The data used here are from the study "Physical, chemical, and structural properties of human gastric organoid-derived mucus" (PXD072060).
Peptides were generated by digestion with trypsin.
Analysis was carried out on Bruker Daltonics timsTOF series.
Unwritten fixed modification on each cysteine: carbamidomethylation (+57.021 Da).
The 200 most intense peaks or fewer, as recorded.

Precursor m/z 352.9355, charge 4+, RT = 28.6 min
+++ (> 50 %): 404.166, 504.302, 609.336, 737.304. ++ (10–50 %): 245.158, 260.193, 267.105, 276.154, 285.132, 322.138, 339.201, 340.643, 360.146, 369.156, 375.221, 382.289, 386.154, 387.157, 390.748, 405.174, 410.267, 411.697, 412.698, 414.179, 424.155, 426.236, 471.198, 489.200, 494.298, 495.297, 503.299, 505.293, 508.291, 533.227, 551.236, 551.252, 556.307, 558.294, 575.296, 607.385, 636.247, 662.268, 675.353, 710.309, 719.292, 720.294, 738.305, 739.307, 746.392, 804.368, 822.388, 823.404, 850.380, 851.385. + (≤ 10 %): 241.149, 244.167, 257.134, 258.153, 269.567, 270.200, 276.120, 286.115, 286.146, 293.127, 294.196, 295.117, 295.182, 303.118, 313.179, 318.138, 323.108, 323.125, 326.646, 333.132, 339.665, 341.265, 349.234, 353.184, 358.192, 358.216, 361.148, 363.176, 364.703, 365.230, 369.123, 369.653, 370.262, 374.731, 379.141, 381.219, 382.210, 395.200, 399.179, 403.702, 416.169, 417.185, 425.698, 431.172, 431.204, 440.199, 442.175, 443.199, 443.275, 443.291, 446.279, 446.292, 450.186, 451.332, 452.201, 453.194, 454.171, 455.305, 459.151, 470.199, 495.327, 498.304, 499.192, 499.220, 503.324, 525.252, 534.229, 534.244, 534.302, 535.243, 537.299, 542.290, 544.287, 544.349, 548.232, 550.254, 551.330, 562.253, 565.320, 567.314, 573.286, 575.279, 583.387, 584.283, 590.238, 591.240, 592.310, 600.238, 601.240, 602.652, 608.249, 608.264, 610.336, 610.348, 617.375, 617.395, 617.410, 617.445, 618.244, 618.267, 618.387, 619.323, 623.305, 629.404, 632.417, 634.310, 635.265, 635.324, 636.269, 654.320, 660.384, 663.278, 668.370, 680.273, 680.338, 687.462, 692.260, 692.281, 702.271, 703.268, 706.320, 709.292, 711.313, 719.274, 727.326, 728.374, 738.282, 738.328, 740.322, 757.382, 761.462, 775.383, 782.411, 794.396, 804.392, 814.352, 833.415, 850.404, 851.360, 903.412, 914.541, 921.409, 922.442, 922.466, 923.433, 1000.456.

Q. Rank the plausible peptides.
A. {"EHHFEGIALVEK": 0.99}

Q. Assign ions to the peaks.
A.
b6: 737.304
b3: 404.166
b6 isotope: 738.305
b3-H2O: 386.154
y3: 375.221
b6 2nd isotope: 739.307
b6-H2O: 719.292
b2: 267.105
b6-H2O++: 360.146
a7: 822.388
b3-H2O isotope: 387.157
b5-H2O: 662.268
b6++: 369.156
b4: 551.236
b4-H2O: 533.227
b5++: 340.643
b7: 850.380
int HFE: 414.179
b6-H2O isotope: 720.294
b3 isotope: 405.174
y2: 276.154
int HFEG: 471.198
b10-H2O++: 558.294
b7++: 425.698
b4++: 276.120
b5: 680.273
b4-H2O isotope: 534.229
b8: 921.409
y3-NH3: 358.192
b8-H2O++: 452.201
y7++: 365.230
b8-H2O: 903.412

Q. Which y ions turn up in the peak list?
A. y2, y3 and y7.

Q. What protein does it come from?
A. Aldo-keto reductase family 7 member A3 (AKR7A3, O95154, Homo sapiens), residues 239 to 250 (shared; other genes: 1).